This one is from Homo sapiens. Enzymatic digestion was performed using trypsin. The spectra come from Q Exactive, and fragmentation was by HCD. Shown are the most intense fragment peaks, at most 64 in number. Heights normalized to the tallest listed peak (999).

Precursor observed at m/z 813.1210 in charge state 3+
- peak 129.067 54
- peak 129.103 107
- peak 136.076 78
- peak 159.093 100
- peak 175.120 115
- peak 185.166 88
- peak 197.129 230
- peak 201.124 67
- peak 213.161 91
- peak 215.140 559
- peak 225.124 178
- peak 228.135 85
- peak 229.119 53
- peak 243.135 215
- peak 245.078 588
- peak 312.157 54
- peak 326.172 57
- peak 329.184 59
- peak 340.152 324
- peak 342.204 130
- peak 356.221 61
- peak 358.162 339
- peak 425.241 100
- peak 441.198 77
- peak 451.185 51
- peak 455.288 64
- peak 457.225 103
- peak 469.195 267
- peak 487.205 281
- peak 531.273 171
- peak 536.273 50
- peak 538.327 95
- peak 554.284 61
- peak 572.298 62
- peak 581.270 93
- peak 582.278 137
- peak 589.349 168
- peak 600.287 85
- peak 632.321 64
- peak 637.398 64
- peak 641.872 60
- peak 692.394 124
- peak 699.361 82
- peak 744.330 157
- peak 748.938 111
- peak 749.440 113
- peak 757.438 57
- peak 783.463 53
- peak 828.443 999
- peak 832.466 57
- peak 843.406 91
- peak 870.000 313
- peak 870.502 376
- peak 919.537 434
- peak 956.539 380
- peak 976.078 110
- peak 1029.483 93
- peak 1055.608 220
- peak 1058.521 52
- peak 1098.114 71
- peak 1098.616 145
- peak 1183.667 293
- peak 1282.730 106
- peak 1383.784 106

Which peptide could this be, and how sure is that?
EIDEIVIELTVQVKPVTPVC(+57.02)R
Assignment confidence: 0.99

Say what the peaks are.
828.443 [y7], 245.078 [int DE], 215.140 [a2], 919.537 [y16++], 956.539 [y8], 870.502 [y15++ isotope], 358.162 [b3], 340.152 [b3-H2O], 870.000 [y15++], 1183.667 [y10], 487.205 [b4], 469.195 [b4-H2O], 197.129 [int PV], 1055.608 [y9], 243.135 [b2], 225.124 [b2-H2O], 531.273 [y4], 1098.616 [y19++ isotope], 582.278 [b5-H2O], 342.204 [int EIV], 692.394 [y12++], 175.120 [y1], 749.440 [y13++ isotope], 748.938 [y13++], 976.078 [y17++], 1383.784 [y12], 1282.730 [y11], 213.161 [int IV], 185.166 [int IV-CO], 228.135 [int VQ], 600.287 [b5], 699.361 [b6], 1098.114 [y19++], 201.124 [int TV], 455.288 [int EIVI], 632.321 [y5], 572.298 [a5], 356.221 [int IEL], 641.872 [y11++], 329.184 [int TVQ], 229.119 [int ID]